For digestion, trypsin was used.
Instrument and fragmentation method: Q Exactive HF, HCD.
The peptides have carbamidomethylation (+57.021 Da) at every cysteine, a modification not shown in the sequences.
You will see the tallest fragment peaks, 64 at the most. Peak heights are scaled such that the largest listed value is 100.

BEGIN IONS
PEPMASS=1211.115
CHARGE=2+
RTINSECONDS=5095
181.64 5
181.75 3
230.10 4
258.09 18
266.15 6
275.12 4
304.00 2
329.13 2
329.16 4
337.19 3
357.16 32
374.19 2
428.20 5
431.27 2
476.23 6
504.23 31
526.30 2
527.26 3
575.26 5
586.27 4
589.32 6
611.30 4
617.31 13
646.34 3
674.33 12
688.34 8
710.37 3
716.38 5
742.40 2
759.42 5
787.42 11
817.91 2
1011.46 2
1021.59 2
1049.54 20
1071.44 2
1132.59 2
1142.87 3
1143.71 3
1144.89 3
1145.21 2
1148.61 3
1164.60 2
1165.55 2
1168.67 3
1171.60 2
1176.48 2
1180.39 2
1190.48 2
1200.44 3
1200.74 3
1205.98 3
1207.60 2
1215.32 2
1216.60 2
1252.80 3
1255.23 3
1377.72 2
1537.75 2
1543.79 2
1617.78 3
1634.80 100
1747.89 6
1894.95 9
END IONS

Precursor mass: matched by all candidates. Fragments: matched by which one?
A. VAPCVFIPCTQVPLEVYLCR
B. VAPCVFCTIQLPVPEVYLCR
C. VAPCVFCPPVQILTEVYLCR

A fits best. Matched b and y ion counts: 14 for A, 8 for B and 7 for C.

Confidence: high, 99%
Fragment annotation: 1634.80: y13 | 357.16: internal-PCV | 504.23: internal-PCVF | 1049.54: y8 | 258.09: internal-PC | 617.31: internal-PCVFI | 674.33: b6 | 787.42: b7 | 1894.95: y15 | 1747.89: y14 | 428.20: b4 | 759.42: a7 | 611.30: y4 | 586.27: internal-PCTQV | 230.10: internal-PC-CO | 527.26: b5 | 1148.61: y9 | 1617.78: y13-NH3 | 646.34: a6 | 710.37: y5 | 817.91: y13++ | 329.13: internal-APC | 1537.75: y12 | 1377.72: y11